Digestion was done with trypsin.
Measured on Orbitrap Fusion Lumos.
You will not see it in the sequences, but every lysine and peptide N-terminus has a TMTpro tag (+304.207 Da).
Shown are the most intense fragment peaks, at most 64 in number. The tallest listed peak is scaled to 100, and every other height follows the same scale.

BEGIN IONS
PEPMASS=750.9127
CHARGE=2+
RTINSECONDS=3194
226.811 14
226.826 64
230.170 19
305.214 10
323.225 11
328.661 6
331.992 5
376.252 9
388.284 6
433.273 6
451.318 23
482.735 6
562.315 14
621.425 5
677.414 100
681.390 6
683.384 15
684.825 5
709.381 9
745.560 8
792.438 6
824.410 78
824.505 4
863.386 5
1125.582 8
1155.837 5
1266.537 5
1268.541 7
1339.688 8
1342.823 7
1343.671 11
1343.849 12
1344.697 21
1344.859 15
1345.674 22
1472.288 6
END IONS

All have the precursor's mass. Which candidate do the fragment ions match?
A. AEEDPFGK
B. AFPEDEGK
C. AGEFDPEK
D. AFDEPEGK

C
Matched b and y ions stand at 3 for A, 3 for B, 9 for C and 3 for D.

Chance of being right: 99%
Assignments: {"451.318": "y1 +K", "677.414": "y3 +PE", "792.438": "y4 +D", "1125.582": "y7 +GEF", "376.252": "b1 +A", "433.273": "b2 +G", "562.315": "b3 +E", "709.381": "b4 +F", "824.410": "b5 +D", "681.390": "a4", "305.214": "cleaved tag"}